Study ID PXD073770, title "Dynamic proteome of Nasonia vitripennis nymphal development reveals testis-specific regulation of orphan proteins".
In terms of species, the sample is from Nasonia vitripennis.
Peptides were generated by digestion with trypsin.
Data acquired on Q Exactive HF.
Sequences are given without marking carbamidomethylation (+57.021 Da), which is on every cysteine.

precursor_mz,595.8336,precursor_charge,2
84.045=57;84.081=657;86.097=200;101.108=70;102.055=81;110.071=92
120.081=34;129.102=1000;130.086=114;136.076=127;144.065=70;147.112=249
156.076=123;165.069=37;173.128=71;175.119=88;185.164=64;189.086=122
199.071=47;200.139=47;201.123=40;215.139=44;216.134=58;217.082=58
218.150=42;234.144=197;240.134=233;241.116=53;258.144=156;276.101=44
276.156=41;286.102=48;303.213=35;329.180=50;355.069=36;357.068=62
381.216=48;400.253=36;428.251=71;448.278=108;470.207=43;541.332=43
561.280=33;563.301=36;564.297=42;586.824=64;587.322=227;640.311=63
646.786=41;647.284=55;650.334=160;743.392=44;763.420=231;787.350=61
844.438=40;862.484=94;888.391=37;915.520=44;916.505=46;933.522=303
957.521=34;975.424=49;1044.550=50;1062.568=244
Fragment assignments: imm E-H2O (84.045), imm K-NH3 (84.081), imm L/I (86.097), a1 (101.108), imm E (102.055), y1-H2O (129.102), y1-NH3 (130.086), y1 (147.112), internal IS-CO (173.128), internal DT-CO (189.086), internal DT-H2O (199.071), internal IS (201.123), internal TL (215.139), y2-H2O (216.134), internal DT (217.082), y2 (234.144), b2-H2O (240.134), b2-NH3 (241.116), b2 (258.144), b3 (329.180), a4 (400.253), b4 (428.251), y4 (448.278), b5 (541.332), y5 (563.301), precursor-H2O++ (586.824), precursor-NH3++ (587.322), y6 (650.334), b7 (743.392), y7 (763.420), b8 (844.438), y8 (862.484), y9-H2O (915.520), y9-NH3 (916.505), y9 (933.522), b9 (957.521), b10 (1044.550), y10 (1062.568)
Best match: KEAVISDTLSK
Confidence: near certain
Modifications: none
Mass error: -2.3 ppm
Backbone bonds with an ion: 10 of 10
Observed mass: 1189.653 Da
Residues whose order the peaks leave open: none